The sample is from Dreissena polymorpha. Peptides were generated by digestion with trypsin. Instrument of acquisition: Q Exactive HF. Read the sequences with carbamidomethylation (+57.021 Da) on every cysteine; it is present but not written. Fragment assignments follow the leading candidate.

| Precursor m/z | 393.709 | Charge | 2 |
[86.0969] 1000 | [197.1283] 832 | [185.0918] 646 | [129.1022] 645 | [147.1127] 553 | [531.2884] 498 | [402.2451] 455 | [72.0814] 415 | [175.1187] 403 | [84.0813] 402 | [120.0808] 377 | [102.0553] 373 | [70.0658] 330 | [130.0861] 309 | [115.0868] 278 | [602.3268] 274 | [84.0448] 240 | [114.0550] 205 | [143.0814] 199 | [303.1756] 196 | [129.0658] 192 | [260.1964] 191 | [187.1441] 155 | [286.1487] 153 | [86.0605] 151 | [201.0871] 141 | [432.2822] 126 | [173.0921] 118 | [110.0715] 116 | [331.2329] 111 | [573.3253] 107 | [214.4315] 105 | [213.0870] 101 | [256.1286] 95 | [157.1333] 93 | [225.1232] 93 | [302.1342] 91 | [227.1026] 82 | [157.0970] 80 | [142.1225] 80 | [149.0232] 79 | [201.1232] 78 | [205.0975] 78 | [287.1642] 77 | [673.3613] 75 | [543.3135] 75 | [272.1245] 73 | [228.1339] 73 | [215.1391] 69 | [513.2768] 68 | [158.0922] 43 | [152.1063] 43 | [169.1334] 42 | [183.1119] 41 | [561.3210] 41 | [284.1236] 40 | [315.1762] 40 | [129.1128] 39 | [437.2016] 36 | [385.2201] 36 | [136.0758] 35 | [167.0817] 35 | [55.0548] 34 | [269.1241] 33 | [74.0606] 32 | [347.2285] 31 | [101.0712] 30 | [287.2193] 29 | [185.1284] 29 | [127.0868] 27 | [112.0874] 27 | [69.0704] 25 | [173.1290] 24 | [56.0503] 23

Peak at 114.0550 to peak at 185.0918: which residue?
The step is 71.0368; alanine (A) has residue mass 71.0371 and matches it.

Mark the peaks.
185.0918 (b2), 531.2884 (y4), 402.2451 (y3), 72.0814 (Imm-V), 175.1187 (y1), 102.0553 (Imm-E), 602.3268 (y5), 84.0448 (Imm-E-18), 114.0550 (b1), 303.1756 (y2), 286.1487 (y2-17), 86.0605 (a1), 256.1286 (b3), 157.0970 (a2), 673.3613 (y6), 272.1245 (int AAE), 228.1339 (a3), 513.2768 (y4-18), 158.0922 (y1-17), 129.1128 (Imm-R), 385.2201 (y3-17), 167.0817 (b2-18), 101.0712 (Imm-Q), 112.0874 (Imm-R-17)

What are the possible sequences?
[Acetyl]-AAAEVQR (near certain, 99%)